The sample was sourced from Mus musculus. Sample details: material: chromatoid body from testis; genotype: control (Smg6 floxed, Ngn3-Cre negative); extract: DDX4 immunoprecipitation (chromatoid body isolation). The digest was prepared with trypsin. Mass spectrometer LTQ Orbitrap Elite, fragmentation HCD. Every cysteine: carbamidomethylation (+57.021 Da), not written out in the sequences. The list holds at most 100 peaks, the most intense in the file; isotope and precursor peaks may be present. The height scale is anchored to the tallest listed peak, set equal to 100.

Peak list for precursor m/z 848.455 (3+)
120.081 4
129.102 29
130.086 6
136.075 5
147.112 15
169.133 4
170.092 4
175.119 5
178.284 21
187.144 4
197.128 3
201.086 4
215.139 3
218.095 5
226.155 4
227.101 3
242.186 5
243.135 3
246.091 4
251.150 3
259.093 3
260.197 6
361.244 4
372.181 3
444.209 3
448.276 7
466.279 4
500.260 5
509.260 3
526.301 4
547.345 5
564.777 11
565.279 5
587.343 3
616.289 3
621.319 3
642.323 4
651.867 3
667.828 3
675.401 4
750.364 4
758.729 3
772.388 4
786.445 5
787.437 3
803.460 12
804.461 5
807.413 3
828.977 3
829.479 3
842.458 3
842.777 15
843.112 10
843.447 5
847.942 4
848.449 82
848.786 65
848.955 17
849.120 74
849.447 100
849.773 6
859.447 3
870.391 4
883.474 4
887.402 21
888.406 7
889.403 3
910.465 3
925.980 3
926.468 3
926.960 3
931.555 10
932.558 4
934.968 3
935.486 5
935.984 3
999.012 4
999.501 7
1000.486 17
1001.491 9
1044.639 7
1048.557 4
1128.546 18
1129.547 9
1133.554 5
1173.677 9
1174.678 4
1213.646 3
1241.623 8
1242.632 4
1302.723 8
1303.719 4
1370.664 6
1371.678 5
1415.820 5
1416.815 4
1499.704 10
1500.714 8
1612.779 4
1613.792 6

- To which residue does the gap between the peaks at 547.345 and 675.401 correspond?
  Gap: 128.056 | Match: glutamine (Q) | Residue mass: 128.059

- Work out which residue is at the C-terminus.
  The residue is lysine (K).

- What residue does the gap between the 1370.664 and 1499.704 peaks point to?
  The gap is 129.040, which matches glutamate (E), residue mass 129.043.

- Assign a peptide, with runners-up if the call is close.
  NMIREQDLQLEELKQQVSTLK (prob. 99%)

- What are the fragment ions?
  y1-H2O: 129.102
y1-NH3: 130.086
y1: 147.112
internal-TL-CO: 187.144
internal-TL-H2O: 197.128
internal-TL: 215.139
a2: 218.095
y2-H2O: 242.186
internal-LE: 243.135
b2: 246.091
internal-EE: 259.093
y2: 260.197
y3: 361.244
b7 2+: 444.209
y4: 448.276
y8 2+: 466.279
y5: 547.345
b9 2+: 564.777
b9 2+ isotope: 565.279
y10 2+: 587.343
b10 2+: 621.319
y11 2+: 651.867
y6: 675.401
b12 2+: 750.364
y7-NH3: 786.445
y7: 803.460
y7 isotope: 804.461
y14 2+: 828.977
y14 2+ isotope: 829.479
precursor-H2O 3+: 842.458
precursor-NH3 3+: 842.777
precursor-NH3 3+ isotope: 843.112
precursor-NH3 3+ 2nd isotope: 843.447
precursor 3+: 848.449
precursor 3+ isotope: 848.786
precursor 3+ 2nd isotope: 849.120
b7: 887.402
b7 isotope: 888.406
b7 2nd isotope: 889.403
b15-H2O 2+: 925.980
b15-NH3 2+: 926.468
y8: 931.555
y8 isotope: 932.558
b15 2+: 934.968
b16 2+: 999.012
b8: 1000.486
b8 isotope: 1001.491
y9: 1044.639
b9: 1128.546
b9 isotope: 1129.547
y10: 1173.677
y10 isotope: 1174.678
b10: 1241.623
b10 isotope: 1242.632
y11: 1302.723
y11 isotope: 1303.719
b11: 1370.664
b11 isotope: 1371.678
y12: 1415.820
y12 isotope: 1416.815
b12: 1499.704
b12 isotope: 1500.714
b13: 1612.779
b13 isotope: 1613.792

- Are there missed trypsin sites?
  Missed after R4 and K14; count 2.

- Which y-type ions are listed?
  y1, y2, y3, y4, y5, y6, y7, y8, y9, y10, y11, y12 and y14.